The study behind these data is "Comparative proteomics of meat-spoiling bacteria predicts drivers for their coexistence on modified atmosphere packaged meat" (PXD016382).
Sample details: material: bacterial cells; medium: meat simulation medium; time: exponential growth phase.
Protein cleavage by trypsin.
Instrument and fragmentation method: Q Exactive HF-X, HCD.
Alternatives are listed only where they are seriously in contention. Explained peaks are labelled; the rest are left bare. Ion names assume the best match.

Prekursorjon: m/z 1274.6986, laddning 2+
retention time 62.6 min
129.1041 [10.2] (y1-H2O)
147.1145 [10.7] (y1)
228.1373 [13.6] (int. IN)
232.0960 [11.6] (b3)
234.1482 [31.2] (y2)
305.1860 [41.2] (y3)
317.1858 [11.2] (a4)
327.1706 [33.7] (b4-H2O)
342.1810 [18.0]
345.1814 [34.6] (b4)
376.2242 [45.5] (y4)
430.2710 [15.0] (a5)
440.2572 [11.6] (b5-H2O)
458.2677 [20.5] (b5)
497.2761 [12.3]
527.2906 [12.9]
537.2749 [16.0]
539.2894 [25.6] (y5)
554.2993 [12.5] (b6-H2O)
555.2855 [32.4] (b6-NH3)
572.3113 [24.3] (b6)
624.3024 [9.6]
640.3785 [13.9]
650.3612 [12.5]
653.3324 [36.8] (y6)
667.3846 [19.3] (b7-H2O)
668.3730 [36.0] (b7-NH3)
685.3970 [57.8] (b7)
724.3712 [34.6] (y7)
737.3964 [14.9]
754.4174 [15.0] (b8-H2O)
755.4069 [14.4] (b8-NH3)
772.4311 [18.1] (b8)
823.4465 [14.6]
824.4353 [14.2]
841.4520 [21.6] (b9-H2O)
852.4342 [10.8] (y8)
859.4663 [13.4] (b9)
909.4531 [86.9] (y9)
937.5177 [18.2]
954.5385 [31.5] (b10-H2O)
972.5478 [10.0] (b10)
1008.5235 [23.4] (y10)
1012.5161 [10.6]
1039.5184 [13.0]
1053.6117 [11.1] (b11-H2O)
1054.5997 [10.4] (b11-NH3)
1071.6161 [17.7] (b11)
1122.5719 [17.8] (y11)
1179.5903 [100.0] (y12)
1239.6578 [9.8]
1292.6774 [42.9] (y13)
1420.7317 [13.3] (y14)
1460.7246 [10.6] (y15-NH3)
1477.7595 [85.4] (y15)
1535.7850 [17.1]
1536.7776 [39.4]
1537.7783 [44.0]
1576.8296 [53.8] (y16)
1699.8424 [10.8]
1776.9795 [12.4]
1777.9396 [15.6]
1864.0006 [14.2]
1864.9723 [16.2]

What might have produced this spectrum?
1) SGSIINLSSIVGQIGNVGQANYAASK, 90%